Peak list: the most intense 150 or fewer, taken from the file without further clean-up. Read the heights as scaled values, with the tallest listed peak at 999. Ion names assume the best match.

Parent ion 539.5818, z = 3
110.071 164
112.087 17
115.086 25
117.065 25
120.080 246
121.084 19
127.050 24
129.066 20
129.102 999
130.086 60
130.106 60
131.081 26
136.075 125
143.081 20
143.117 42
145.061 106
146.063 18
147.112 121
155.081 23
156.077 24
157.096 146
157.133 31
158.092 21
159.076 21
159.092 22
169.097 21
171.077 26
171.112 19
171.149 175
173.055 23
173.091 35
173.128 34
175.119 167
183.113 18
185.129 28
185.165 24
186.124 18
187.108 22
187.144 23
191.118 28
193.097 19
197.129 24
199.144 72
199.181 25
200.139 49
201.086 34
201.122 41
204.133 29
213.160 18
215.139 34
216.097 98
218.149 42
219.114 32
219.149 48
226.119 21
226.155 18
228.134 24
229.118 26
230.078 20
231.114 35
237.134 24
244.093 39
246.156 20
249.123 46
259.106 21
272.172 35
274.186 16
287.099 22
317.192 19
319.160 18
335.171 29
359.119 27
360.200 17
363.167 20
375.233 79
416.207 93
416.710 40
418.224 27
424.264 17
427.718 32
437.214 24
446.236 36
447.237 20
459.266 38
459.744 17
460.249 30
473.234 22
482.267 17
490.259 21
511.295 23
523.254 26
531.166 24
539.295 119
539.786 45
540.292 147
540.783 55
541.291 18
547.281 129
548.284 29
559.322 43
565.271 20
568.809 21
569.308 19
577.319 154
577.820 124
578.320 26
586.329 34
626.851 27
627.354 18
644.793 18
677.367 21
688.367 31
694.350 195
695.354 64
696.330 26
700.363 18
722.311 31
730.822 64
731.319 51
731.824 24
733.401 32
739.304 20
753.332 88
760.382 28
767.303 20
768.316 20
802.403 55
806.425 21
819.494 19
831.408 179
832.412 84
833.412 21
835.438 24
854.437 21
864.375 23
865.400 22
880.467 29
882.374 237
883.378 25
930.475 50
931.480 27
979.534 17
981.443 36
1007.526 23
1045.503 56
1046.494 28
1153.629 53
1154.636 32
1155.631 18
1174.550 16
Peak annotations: {"175.119": "y1", "274.186": "y2", "375.233": "y3", "490.259": "y4", "547.281": "y5", "694.350": "y6", "831.408": "y7", "416.207": "y7(2+)", "930.475": "y8", "1045.503": "y9", "523.254": "y9(2+)", "1174.550": "y10", "644.793": "y11(2+)", "730.822": "y13(2+)", "157.096": "b2", "158.092": "y1-17", "473.234": "y4-17", "722.311": "y13-17(2+)", "768.316": "b8-18", "129.102": "a2", "186.124": "a3", "145.061": "internal GD-28", "173.055": "internal GD", "173.128": "internal TV-28", "183.113": "internal TV-18", "201.122": "internal TV", "216.097": "internal NE-28", "230.078": "internal DN", "237.134": "internal VH", "244.093": "internal NE", "287.099": "internal GDN", "359.119": "internal DNE", "110.071": "imm H", "112.087": "imm R-17", "120.080": "imm F", "121.084": "imm F M+1", "130.106": "a2 M+1", "146.063": "internal GD-28 M+1", "416.710": "y7(2+) M+1", "548.284": "y5 M+1", "695.354": "y6 M+1", "731.319": "y13(2+) M+1", "731.824": "y13(2+) M+2", "832.412": "y7 M+1", "833.412": "y7 M+2", "931.480": "y8 M+1"}
Sequences that fit:
- GVGDNEDVHFGDTVR 0.99
Modifications: none; Molecular formula: C67H101N21O26; Calculated mass: 1615.7227 Da; Precursor error: +0.6 ppm; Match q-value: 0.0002; Observed mass: 1615.724 Da

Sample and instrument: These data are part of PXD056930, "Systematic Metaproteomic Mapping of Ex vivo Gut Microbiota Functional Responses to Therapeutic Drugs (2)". Proteolysis was carried out with trypsin. Fragmentation: HCD; instrument: Orbitrap Exploris 480.